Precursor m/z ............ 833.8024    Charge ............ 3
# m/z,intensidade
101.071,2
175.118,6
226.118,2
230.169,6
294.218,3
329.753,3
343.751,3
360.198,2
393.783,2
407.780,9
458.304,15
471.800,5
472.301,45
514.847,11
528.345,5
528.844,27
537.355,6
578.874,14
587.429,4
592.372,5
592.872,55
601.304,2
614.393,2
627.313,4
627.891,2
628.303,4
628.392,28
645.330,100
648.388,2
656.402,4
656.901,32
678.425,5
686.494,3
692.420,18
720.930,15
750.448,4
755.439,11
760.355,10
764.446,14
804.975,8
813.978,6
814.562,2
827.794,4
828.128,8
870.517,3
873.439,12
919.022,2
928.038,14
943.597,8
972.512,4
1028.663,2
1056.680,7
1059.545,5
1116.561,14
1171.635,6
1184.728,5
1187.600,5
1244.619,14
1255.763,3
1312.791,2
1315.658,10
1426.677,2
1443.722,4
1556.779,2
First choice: [TMT6plex]-K[TMT6plex]VQEIQAGAGSVIDPTSGQR
Confidence: 0.99
Modifications: a TMT 6/10/11-plex tag on the N-terminus and a TMT 6/10/11-plex tag on K1
Formula: C101[13C]8H185N29[15N]2O35
Theoretical neutral mass: 2498.3858 Da
Explained intensity: 85%
Bonds covered: 16 of 19
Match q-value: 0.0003
Measured neutral mass: 2498.385 Da
Order taken from the database: P15-S17, G18-Q19
Fragment ions: 645.330: y6 | 592.872: b6 2+ | 472.301: b4 2+ | 656.901: b8 2+ | 628.392: b7 2+ | 528.844: b5 2+ | 692.420: b9 2+ | 720.930: b10 2+ | 1244.619: y13 | 764.446: b11 2+ | 1116.561: y11 | 928.038: b14 2+ | 873.439: y8 | 755.439: b11-H2O 2+ | 1315.658: y14 | 760.355: y7 | 407.780: b3 2+ | 828.128: parent-NH3 3+ | 804.975: b12-H2O 2+ | 943.597: b4 | 1056.680: b5 | 230.169: tag ion | 813.978: b12 2+ | 175.118: y1 | 1059.545: y10 | 1184.728: b6 | 1187.600: y12 | 972.512: y9 | 1443.722: y15 | 587.429: b1 | 827.794: parent-H2O 3+ | 628.303: y6-NH3 | 627.313: y6-H2O | 870.517: b13 2+ | 686.494: b2 | 343.751: b2 2+ | 294.218: b1 2+ | 1255.763: b7 | 360.198: y3 | 1312.791: b8 | 1426.677: y15-NH3 | 919.022: b14-H2O 2+ | 814.562: b3 | 648.388: b8-NH3 2+ | 101.071: imm. Q

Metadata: Organism: Gallus gallus. The sample: strain: specific-pathogen-free chicken; material: bursa of Fabricius; fraction: 5. Proteins were proteolysed with trypsin. For these measurements the instrument was Q Exactive Plus and fragmentation was done by HCD.